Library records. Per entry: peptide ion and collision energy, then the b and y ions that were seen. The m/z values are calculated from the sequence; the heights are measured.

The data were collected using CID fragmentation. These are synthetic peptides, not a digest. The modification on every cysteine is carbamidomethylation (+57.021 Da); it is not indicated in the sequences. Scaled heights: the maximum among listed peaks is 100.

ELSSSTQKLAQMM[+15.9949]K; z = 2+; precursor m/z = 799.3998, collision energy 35
678.336[100.0] y12++
734.879[79.2] y13++
624.284[61.6] y5
737.368[45.7] y6
634.820[39.2] y11++
974.515[35.9] b9
865.463[34.2] y7
1173.611[34.1] b11
733.336[29.7] b7
1181.602[29.7] y10
1045.552[28.4] b10
993.522[26.6] y8
726.347[26.0] b13++
425.189[26.0] y3
553.247[25.9] y4
1094.570[22.0] y9
1304.651[17.6] b12
591.305[17.1] y10++
861.431[14.1] b8
294.148[12.4] y2
523.280[11.7] b10++
1468.750[11.2] y13
1355.666[9.8] y12
1451.687[9.4] b13
1268.634[9.2] y11
504.230[8.7] b5
605.278[8.7] b6
587.309[8.0] b11++
497.265[7.7] y8++
243.134[5.9] b2
433.235[5.4] y7++
431.219[3.6] b8++
417.198[3.0] b4

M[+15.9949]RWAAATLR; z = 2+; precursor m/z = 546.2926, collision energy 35
788.441[100.0] y7
602.362[39.9] y6
531.325[38.7] y5
917.466[35.2] b8
175.119[34.3] y1
472.775[21.9] y8++
460.288[19.1] y4
804.382[17.9] b7
703.334[13.9] b6
304.144[12.0] b2
389.251[11.1] y3
632.297[10.2] b5
288.203[9.6] y2
561.260[4.5] b4
402.695[4.2] b7++
490.223[3.6] b3
394.724[3.1] y7++
459.237[1.7] b8++
352.171[1.5] b6++
281.134[0.4] b4++
266.166[0.4] y5++
944.542[0.1] y8

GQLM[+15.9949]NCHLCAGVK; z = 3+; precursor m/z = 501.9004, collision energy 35
659.807[100.0] y11++
603.265[26.2] y10++
186.087[8.8] b2
529.747[6.9] y9++
299.171[2.5] b3
472.726[1.7] y8++
152.105[1.4] y3++
446.207[1.3] b4
647.354[1.1] y6
392.710[1.1] y7++
534.270[0.8] y5
679.294[0.7] b12++
429.173[0.6] b7++
629.760[0.3] b11++
374.240[0.3] y4
303.203[0.2] y3
560.250[0.2] b5
784.413[0.2] y7
1058.487[0.2] y9
565.731[0.2] b9++
324.181[0.2] y6++
857.339[0.1] b7
147.113[0.1] y1
601.249[0.1] b10++
720.280[0.1] b6
944.444[0.1] y8
246.181[0.1] y2
267.639[0.1] y5++
970.423[0.1] b8

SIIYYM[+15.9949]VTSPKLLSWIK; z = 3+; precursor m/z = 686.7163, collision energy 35
929.513[100.0] y15++
872.971[53.3] y14++
791.439[24.0] y13++
536.332[17.4] y9++
987.486[4.7] b8
314.207[3.6] b3
492.816[3.4] y8++
709.907[3.3] y12++
201.123[2.1] b2
636.390[1.7] y11++
477.271[1.7] b4
586.856[1.3] y10++
640.334[1.0] b5
886.438[0.8] b7
787.370[0.8] b6
759.476[0.7] y6
650.336[0.6] b11++
1074.518[0.5] b9
444.289[0.4] y7++
646.392[0.4] y5
887.571[0.3] y7
260.197[0.3] y2
763.420[0.3] b13++
956.518[0.3] b16++
533.308[0.3] y4
984.624[0.2] y8
446.276[0.1] y3
1172.704[0.1] y10
380.242[0.1] y6++
1071.656[0.1] y9
1271.772[0.1] y11
1412.749[0.1] b12
1171.570[0.1] b10
1612.865[0.1] b14
267.158[0.1] y4++

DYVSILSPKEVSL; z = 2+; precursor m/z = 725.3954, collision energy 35
659.848[100.0] b12++
1231.657[77.9] b11
759.425[76.8] y7
872.509[52.9] y8
672.393[46.0] y6
691.366[41.2] b6
778.398[22.1] b7
1132.589[16.2] b10
1072.625[13.3] y10
667.882[13.2] y12++
578.282[12.8] b5
219.134[10.9] y2
1318.689[9.6] b12
616.332[9.0] b11++
447.245[8.3] y4
378.166[6.1] b3
985.593[5.5] y9
279.098[5.3] b2
586.350[4.4] y11++
465.198[4.1] b4
575.340[3.3] y5
566.798[3.0] b10++
318.202[2.5] y3
1003.546[2.1] b9
1171.693[2.1] y11
875.451[1.3] b8
536.816[0.7] y10++
502.277[0.6] b9++
493.300[0.6] y9++
380.216[0.3] y7++
1334.757[0.1] y12

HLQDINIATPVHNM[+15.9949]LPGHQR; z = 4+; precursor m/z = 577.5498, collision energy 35
737.373[100.0] y13++
701.854[76.9] y12++
651.330[62.2] y11++
721.363[51.5] b6
417.727[24.6] b7++
453.246[16.9] b8++
594.311[16.3] y5
491.918[15.7] y13+++
850.936[15.6] y15++
793.915[15.4] y14++
607.320[15.3] b5
494.236[14.0] b4
434.556[12.1] y11+++
468.238[10.3] y12+++
503.769[9.9] b9++
553.270[9.5] y9++
800.899[9.1] b14++
834.447[8.7] b7
686.350[7.9] y18+++
529.612[7.8] y14+++
361.185[7.4] b6++
552.296[7.2] b10++
304.164[7.1] b5++
567.627[5.9] y15+++
297.659[5.2] y5++
534.268[5.0] b14+++
905.484[4.5] b8
707.395[4.2] y6
857.441[3.9] b15++
251.150[3.4] b2
497.258[3.1] y4
711.693[3.0] b19+++
669.007[2.9] b18+++
484.740[2.8] y8++
602.804[2.7] y10++
670.359[2.7] b12++
643.664[2.4] y17+++
379.209[2.3] b3
285.482[2.3] y7+++
601.830[2.2] b11++
605.321[2.1] y16+++
1006.532[1.9] b9
440.236[1.5] y3
303.178[1.5] y2
727.381[1.5] b13++
907.478[1.4] y16++
249.133[1.4] y4++
369.182[1.3] y9+++
447.242[1.2] b12+++
623.321[0.9] b17+++
175.119[0.8] y1
854.430[0.7] y7
968.473[0.6] y8
964.992[0.6] y17++
247.622[0.4] b4++
402.205[0.4] y10+++
354.201[0.4] y6++
604.314[0.3] b16+++
190.108[0.3] b3++
1204.600[0.2] y10
1105.532[0.2] y9
236.470[0.1] y6+++
934.478[0.1] b17++
1085.563[0.1] y19++
1202.653[0.1] b11

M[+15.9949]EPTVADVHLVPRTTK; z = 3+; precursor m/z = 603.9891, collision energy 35
767.441[100.0] y14++
525.825[12.0] y9++
277.085[4.6] b2
618.857[3.3] y11++
831.962[2.6] y15++
760.318[2.6] b7
555.268[2.3] b10++
668.391[2.0] y12++
701.430[1.9] y6
718.915[1.9] y13++
814.515[1.7] y7
498.726[1.7] b9++
574.254[1.6] b5
476.290[1.5] y8++
475.186[1.1] b4
645.291[0.7] b6
951.573[0.5] y8
1050.642[0.5] y9
374.138[0.5] b3
505.309[0.4] y4
859.387[0.4] b8
781.903[0.4] b14++
731.380[0.3] b13++
653.329[0.2] b12++
351.219[0.2] y6++
349.208[0.2] y3
175.108[0.2] y3++
253.158[0.2] y4++
996.445[0.1] b9
248.160[0.1] y2
1109.530[0.1] b10
1165.669[0.1] y10
602.362[0.1] y5
1208.598[0.1] b11
1335.774[0.1] y12

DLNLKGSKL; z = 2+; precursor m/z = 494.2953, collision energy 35
436.782[100.0] y8++
380.240[78.9] y7++
759.472[74.0] y7
532.345[57.4] y5
343.161[48.5] b3
404.250[46.9] y4
645.429[39.7] y6
428.748[38.1] b8++
229.118[33.0] b2
456.245[25.5] b4
856.489[25.4] b8
728.394[20.6] b7
260.197[7.7] y2
641.362[4.9] b6
347.229[3.3] y3
584.340[2.7] b5
266.676[0.3] y5++
292.674[0.3] b5++
323.218[0.2] y6++
872.556[0.2] y8
364.701[0.1] b7++
321.184[0.1] b6++

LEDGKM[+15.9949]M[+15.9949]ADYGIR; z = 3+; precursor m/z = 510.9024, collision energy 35
644.787[100.0] y11++
709.308[15.0] y12++
243.134[12.7] b2
587.273[9.2] y10++
623.315[4.1] y5
345.224[2.7] y3
454.696[2.3] b8++
358.161[1.9] b3
494.715[1.2] y8++
694.352[1.1] y6
593.741[1.1] b10++
419.178[0.9] b7++
558.762[0.7] y9++
175.119[0.6] y1
988.423[0.4] y8
421.197[0.4] y7++
288.203[0.3] y2
678.794[0.3] b12++
508.288[0.3] y4
543.277[0.3] b5
415.182[0.2] b4
841.387[0.2] y7
622.252[0.2] b11++
690.313[0.2] b6
1023.412[0.2] b9
272.142[0.2] b5++
254.648[0.1] y4++
908.385[0.1] b8
312.161[0.1] y5++
837.348[0.1] b7

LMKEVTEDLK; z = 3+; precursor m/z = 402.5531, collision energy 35
260.197[100.0] y2
546.784[96.1] y9++
702.385[32.5] b6
504.266[26.9] y4
605.314[22.7] y5
245.132[17.9] b2
375.224[16.4] y3
833.425[15.0] y7
351.696[12.7] b6++
303.161[12.2] y5++
601.338[11.2] b5
301.173[9.0] b5++
147.113[6.8] y1
502.269[5.6] b4
704.383[5.1] y6
481.264[4.3] y8++
416.218[3.7] b7++
187.117[3.7] b3++
130.602[3.5] y2++
352.695[3.1] y6++
373.227[2.7] b3
417.216[2.1] y7++
530.273[1.4] b9++
252.637[1.3] y4++
946.455[1.1] b8
188.116[0.8] y3++
251.638[0.8] b4++
831.428[0.7] b7
961.520[0.3] y8

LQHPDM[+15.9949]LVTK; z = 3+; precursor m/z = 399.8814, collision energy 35
410.218[100.0] y7++
379.209[99.4] b3
478.747[47.1] y8++
542.776[28.5] y9++
460.313[22.0] y4
347.229[20.6] y3
248.160[18.2] y2
819.428[16.5] y7
296.148[15.9] b5++
607.348[14.3] y5
369.666[14.2] b6++
242.150[10.7] b2
526.266[10.3] b9++
722.375[6.9] y6
147.113[6.7] y1
230.660[6.4] y4++
475.742[6.4] b8++
476.262[6.4] b4
426.208[6.3] b7++
591.289[4.6] b5
304.178[4.4] y5++
738.324[3.9] b6
851.408[3.6] b7
190.108[1.6] b3++
950.476[1.3] b8
174.118[0.5] y3++
238.634[0.3] b4++

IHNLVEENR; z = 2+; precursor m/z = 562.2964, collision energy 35
873.442[100.0] y7
505.754[51.7] y8++
251.150[41.0] b2
646.315[23.5] y5
759.400[20.1] y6
547.247[17.6] y4
365.193[12.7] b3
478.277[11.7] b4
577.346[8.8] b5
289.162[8.1] y2
289.176[8.1] b5++
835.431[7.4] b7
418.204[6.5] y3
418.219[6.5] b7++
706.388[4.4] b6
949.474[1.0] b8
175.119[0.6] y1
1010.501[0.5] y8
475.241[0.2] b8++
437.225[0.1] y7++
380.203[0.1] y6++
274.127[0.1] y4++
239.642[0.1] b4++